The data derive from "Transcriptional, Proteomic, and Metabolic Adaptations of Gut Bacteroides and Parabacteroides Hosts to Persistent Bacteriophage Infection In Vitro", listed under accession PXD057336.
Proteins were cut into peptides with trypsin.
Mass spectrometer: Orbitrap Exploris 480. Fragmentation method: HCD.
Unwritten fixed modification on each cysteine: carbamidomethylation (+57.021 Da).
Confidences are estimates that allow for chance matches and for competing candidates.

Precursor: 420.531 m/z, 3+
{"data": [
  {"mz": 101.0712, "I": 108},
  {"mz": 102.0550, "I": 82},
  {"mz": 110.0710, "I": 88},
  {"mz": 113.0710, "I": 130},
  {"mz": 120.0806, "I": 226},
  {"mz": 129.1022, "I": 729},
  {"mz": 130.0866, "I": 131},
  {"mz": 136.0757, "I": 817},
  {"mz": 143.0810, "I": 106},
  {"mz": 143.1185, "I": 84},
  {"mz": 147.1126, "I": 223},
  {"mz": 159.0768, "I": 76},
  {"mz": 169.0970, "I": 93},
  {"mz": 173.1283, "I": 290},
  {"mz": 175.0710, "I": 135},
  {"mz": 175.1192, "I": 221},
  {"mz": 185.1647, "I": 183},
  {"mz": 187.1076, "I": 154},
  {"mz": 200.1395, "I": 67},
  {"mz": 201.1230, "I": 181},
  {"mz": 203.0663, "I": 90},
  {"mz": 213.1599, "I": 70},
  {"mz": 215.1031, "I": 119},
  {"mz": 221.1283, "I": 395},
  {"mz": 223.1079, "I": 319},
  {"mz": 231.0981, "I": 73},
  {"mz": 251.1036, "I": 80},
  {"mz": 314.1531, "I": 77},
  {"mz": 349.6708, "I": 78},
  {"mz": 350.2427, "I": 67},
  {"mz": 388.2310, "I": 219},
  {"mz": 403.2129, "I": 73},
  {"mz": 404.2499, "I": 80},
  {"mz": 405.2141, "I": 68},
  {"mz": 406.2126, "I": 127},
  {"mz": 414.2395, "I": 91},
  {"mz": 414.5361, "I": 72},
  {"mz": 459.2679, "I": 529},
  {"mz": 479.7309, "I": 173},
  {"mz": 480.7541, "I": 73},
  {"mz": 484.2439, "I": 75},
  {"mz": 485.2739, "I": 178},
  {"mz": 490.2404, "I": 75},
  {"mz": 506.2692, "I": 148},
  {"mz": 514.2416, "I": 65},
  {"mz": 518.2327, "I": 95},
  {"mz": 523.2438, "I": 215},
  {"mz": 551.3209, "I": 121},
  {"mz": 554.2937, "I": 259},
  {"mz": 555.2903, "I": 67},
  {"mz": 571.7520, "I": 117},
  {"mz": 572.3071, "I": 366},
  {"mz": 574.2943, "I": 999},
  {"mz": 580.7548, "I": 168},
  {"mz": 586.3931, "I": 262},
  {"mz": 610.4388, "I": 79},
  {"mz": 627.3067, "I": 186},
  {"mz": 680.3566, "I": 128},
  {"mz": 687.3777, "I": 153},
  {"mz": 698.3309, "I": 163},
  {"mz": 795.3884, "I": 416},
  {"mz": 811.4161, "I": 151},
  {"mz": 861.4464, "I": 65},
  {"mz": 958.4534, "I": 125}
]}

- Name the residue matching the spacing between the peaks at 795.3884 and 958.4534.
  Taking the difference yields 163.0650, in agreement with tyrosine (Y), residue mass 163.0633.

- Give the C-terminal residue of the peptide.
  K (lysine).

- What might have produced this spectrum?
  VDSYDEFKEK
Probability: 0.99
Could also be: none found

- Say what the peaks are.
  136.0757 (immonium Y) | 129.1022 (y1-H2O) | 795.3884 (y6) | 120.0806 (immonium F) | 147.1126 (y1) | 523.2438 (y8^2) | 479.7309 (y7^2) | 580.7548 (y9^2) | 187.1076 (a2) | 130.0866 (y1-NH3) | 680.3566 (y5) | 958.4534 (y7) | 551.3209 (y4) | 215.1031 (b2) | 571.7520 (y9-H2O^2) | 102.0550 (immonium E) | 404.2499 (y3) | 405.2141 (internal EFK) | 514.2416 (y8-H2O^2)